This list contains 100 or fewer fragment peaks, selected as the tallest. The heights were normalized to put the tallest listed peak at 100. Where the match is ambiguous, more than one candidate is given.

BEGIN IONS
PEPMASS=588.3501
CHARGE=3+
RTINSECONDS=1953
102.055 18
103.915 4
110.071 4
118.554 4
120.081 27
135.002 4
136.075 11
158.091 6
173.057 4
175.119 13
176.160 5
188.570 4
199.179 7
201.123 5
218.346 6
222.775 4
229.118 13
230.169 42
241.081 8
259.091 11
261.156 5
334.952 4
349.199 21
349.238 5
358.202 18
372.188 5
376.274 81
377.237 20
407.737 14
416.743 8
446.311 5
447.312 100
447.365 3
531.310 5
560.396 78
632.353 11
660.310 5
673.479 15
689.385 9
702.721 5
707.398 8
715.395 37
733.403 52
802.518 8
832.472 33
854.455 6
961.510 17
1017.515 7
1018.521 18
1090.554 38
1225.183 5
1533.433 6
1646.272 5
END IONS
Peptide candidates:
1. (+229.16)-FPGTTVEEILAK(+229.16) | 0.99
Modified residues: a TMT 6/10/11-plex tag on the N-terminus and a TMT 6/10/11-plex tag on K12 | Theoretical neutral mass: 1762.0282 Da | Share of listed intensity explained: 73% | Cleavages seen: 10 of 11 | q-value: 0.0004 | Protein: Tankyrase 1 binding protein 1 (TNKS1BP1, A0A8V1A0V8) | Residues: 196-207 | Taxon: Gallus gallus | Precursor neutral mass: 1762.028 Da | Order not fixed by the main ion series: P2-G3
Fragment ions: y1 at 376.27; y2 at 447.31; y3 at 560.40; y4 at 673.48; y5 at 802.52; b1 at 377.24; b3 at 531.31; b4 at 632.35; b5 at 733.40; b6 at 832.47; b7 at 961.51; b8 at 1090.55; b5-H2O at 715.40; a1 at 349.24; internal TV at 201.12; internal VE at 229.12; internal EE-H2O at 241.08; internal EE at 259.09; E immonium at 102.06; F immonium at 120.08; intact tag at 230.17

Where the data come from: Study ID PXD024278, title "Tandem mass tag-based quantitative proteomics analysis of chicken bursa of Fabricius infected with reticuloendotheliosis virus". Organism of origin: Gallus gallus. The sample: strain: specific-pathogen-free chicken; material: bursa of Fabricius; fraction: 5. Cleavage enzyme: trypsin. Tandem mass spectra were obtained on Q Exactive Plus by means of HCD fragmentation.